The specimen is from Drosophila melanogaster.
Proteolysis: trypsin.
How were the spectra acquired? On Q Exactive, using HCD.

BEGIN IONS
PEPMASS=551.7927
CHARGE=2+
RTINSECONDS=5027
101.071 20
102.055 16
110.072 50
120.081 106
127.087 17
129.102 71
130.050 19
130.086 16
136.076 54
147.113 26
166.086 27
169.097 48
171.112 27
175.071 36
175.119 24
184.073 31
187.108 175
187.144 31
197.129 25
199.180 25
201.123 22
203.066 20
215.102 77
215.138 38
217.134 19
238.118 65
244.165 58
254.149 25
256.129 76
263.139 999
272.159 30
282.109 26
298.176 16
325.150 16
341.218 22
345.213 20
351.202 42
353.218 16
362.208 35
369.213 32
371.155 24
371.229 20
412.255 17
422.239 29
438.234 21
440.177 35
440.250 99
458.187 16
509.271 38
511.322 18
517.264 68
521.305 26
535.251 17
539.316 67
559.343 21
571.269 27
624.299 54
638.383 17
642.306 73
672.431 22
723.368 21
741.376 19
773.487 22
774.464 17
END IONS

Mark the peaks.
m/z 120.08: F immonium
m/z 166.09: y1
m/z 169.10: int(PA)
m/z 171.11: int(AV)
m/z 175.07: a2
m/z 197.13: int(VP)
m/z 201.12: int(SL)
m/z 203.07: b2
m/z 238.12: int(SPA-H2O)
m/z 254.15: int(ASL-H2O)
m/z 256.13: int(SPA)
m/z 263.14: y2
m/z 272.16: int(ASL)
m/z 282.11: b3-H2O
m/z 362.21: y3
m/z 369.21: int(PASL)
m/z 371.16: b4
m/z 371.23: int(SLAV)
m/z 440.18: b5-H2O
m/z 440.25: int(PASLA)
m/z 458.19: b5
m/z 539.32: int(PASLAV)
m/z 571.27: b6
m/z 624.30: b7-H2O
m/z 642.31: b7
m/z 723.37: b8-H2O
m/z 741.38: b8

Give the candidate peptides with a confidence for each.
DSPASLAVVPF
ID confidence: 0.99
Other possibilities: none in contention

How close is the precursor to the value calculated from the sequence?
Error in ppm: +0.2 (calculated m/z 551.7926).

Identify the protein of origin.
RNA helicase (fs(1)Yb, A0A075BHV8), residues 335 to 345; number of other genes with the same peptide: 1.

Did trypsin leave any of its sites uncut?
Zero missed sites.